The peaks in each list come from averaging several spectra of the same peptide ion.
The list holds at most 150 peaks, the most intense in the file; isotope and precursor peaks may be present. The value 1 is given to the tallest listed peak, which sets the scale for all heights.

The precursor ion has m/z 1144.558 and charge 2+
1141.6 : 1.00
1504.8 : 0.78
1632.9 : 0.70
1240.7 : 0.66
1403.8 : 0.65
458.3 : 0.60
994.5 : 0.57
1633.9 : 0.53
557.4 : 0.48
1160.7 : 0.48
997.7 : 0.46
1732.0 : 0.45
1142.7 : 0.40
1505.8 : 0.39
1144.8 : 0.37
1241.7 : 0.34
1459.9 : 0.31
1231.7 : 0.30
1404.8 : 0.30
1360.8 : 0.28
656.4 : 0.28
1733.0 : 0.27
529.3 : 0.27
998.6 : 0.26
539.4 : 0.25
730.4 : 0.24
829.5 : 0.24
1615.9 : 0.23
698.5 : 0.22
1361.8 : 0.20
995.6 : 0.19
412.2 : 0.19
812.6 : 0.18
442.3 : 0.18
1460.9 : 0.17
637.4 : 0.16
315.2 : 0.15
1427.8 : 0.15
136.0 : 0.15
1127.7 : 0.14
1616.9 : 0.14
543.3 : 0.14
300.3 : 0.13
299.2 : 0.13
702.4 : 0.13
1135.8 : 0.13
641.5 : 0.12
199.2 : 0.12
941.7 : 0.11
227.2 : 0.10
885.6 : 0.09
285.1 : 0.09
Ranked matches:
1. DGGLDVVQTYVFWNGHEPVR	0.90
Explained intensity: 66% | Bond coverage: 9 of 19 | Order taken from the database: D1-D5, W13-G15, H16-R20
Assignments: 637.4 y5, 994.5 y8 +WNG, 1141.6 y9 +F, 1240.7 y10 +V, 1403.8 y11 +Y, 702.4 y11(2+), 1504.8 y12 +T, 1632.9 y13 +Q, 1732.0 y14 +V, 458.3 b5, 557.4 b6 +V, 656.4 b7 +V, 885.6 b9 +QT, 1615.9 y13-NH3, 539.4 b6-H2O, 315.2 a4, 529.3 a6, 1135.8 precursor-H2O(2+), 136.0 Imm-Y, 995.6 y8 iso1, 1142.7 y9 iso1, 1241.7 y10 iso1, 1404.8 y11 iso1, 1505.8 y12 iso1, 1616.9 y13-NH3 iso1, 1633.9 y13 iso1, 1733.0 y14 iso1

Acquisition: In terms of species, the sample is from Zea mays. Fragmented by HCD. Expect fragment mass errors of up to 0.5 m/z.